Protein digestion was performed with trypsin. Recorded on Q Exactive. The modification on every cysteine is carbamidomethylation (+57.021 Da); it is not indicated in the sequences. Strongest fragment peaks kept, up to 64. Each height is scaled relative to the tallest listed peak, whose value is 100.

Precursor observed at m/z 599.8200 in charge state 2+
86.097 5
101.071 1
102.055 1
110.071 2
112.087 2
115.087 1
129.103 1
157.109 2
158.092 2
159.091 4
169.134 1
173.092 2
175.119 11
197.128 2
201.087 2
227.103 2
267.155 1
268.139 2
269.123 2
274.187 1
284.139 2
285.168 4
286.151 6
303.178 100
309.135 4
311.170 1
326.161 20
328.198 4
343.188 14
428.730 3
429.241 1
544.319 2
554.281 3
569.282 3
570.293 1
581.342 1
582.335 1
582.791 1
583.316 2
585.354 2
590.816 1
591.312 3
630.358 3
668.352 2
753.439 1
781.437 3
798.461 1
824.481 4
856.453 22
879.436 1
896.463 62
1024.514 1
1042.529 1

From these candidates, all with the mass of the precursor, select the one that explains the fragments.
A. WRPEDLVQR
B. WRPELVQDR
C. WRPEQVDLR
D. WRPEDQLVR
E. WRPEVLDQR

Select E (WRPEVLDQR). The b and y ions that match come to 9 for A, 8 for B, 7 for C, 8 for D and 11 for E.

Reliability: near certain, 99%
Assigned peaks: 175.12 y1 +R; 303.18 y2 +Q; 630.36 y5 +VLD; 856.45 y7 +PE; 428.73 y7^2; 343.19 b2 +WR; 569.28 b4 +PE; 668.35 b5 +V; 781.44 b6 +L; 896.46 b7 +D; 1024.51 b8 +Q; 157.11 y1-H2O; 158.09 y1-NH3; 285.17 y2-H2O; 286.15 y2-NH3; 326.16 b2-NH3; 879.44 b7-NH3; 753.44 a6; 590.82 p-H2O^2; 591.31 p-NH3^2; 227.10 internal PE; 554.28 internal PEVLD; 86.10 Imm-L/I; 101.07 Imm-Q; 102.06 Imm-E; 112.09 Imm-R-NH3; 159.09 Imm-W